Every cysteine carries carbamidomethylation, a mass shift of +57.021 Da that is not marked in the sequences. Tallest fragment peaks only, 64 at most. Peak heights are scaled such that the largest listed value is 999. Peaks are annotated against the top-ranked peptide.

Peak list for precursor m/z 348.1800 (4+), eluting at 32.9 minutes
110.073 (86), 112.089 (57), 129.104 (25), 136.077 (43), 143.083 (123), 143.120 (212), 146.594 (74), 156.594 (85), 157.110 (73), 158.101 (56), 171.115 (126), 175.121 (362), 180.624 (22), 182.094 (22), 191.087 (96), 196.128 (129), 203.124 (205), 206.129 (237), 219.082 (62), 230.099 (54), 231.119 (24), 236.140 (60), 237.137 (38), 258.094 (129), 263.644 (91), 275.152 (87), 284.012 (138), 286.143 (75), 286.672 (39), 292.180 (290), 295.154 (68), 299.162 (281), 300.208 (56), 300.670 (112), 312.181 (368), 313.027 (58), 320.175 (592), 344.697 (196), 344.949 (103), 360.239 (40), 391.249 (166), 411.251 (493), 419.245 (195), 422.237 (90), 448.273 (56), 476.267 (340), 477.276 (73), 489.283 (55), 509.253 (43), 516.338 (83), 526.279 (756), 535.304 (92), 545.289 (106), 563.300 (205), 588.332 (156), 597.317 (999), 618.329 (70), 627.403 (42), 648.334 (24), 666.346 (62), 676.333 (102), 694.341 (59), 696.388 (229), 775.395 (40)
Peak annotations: {"y1+ +R": 175.12, "y2+ +H": 312.18, "y2++": 156.59, "y3+ +V": 411.25, "y3++": 206.13, "y4+ +D": 526.28, "y4++": 263.64, "y5+ +A": 597.32, "y5++": 299.16, "y6+ +V": 696.39, "b2+ +RY": 320.18, "b3+ +V": 419.25, "b4+ +G": 476.27, "b5+ +S": 563.30, "b6+ +M": 694.34, "y1-H2O+": 157.11, "y2-NH3+": 295.15, "y4-NH3+": 509.25, "b5-H2O+": 545.29, "b6-H2O+": 676.33, "b7-H2O+": 775.40, "a2+": 292.18, "a3+": 391.25, "a4+": 448.27, "a5+": 535.30, "a6+": 666.35, "internal VA-CO": 143.12, "internal VA": 171.12, "internal SM-CO": 191.09, "internal MV-CO": 203.12, "internal SM": 219.08, "internal MV": 231.12, "internal VH": 237.14, "internal VAD": 286.14, "Imm-H": 110.07, "Imm-R-NH3": 112.09, "Imm-Y": 136.08}
Rank 1: RYVGSMVADVHR
Probability correct: 0.90
Also possible: none in contention
Modified residues: none
Molecular formula: C59H96N20O17S
Matched intensity: 78%
Backbone bonds with an ion: 10 of 11
Order not shown by the fragments: R1-Y2

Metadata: Sample from Homo sapiens. Fragmentation was done with HCD.